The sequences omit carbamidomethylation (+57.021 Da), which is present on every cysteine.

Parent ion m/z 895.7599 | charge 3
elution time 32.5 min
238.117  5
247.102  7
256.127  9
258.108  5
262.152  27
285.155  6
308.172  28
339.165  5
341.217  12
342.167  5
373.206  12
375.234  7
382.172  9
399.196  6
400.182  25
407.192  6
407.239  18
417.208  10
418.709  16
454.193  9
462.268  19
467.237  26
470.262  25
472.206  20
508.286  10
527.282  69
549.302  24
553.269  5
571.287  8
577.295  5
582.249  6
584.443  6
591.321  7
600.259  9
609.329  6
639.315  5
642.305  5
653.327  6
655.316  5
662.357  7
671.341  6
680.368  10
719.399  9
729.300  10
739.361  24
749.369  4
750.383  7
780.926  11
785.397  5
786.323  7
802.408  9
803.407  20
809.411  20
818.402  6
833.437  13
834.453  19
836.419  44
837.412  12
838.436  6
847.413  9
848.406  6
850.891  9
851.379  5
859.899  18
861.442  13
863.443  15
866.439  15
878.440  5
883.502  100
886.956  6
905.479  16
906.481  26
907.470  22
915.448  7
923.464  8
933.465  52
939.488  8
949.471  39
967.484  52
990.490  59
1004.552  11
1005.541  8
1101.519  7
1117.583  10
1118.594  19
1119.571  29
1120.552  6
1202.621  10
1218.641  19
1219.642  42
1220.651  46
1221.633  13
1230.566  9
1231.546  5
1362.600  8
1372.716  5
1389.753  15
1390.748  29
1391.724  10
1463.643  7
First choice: K[Acetyl]HVTTAEGTPGTTDQEGPPPDGPPEK
Estimated confidence: confident, 99%
Next best: n/a
Modified residues: acetylation on K1
Chemical formula: C114H177N31O44
Monoisotopic mass: 2684.2566 Da
Cleavages seen: 18 of 25
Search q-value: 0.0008
Protein's organism: Homo sapiens
Observed mass: 2684.258 Da
Order taken from the database: K1-H2, P10-T12, D14-E16, P24-K26
Matched peaks: internal-GTP-H2O 238.117; internal-GTP 256.127; internal-QE 258.108; b2 308.172; y3 373.206; internal-PPPD 407.192; b3 407.239; y8 2+ 418.709; y9 2+ 467.237; y4 470.262; internal-PGTTD 472.206; b4 508.286; y5 527.282; b5-H2O 591.321; internal-PGTTDQ 600.259; b5 609.329; y6 642.305; b13-H2O 2+ 653.327; b6-H2O 662.357; b6 680.368; y7 739.361; b7 809.411; y8-H2O 818.402; y8 836.419; a8 838.436; b16 2+ 848.406; y17-H2O 2+ 850.891; y17-NH3 2+ 851.379; y17 2+ 859.899; b8 866.439; y9-H2O 915.448; y9 933.465; a9 939.488; b9-H2O 949.471; b9 967.484; y10 990.490; y11-H2O 1101.519; y12-NH3 1230.566; y13 1362.600; y14 1463.643

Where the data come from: Sample organism: Homo sapiens. Sample conditions: strain: HepG2; material: cells; health: hepatoblastoma; genotype: wild type; extract: lysine acetylation peptide enrichment (pan anti-Kac). The protein sample was treated with trypsin for digestion. For these measurements the instrument was Q Exactive HF and fragmentation was done by HCD.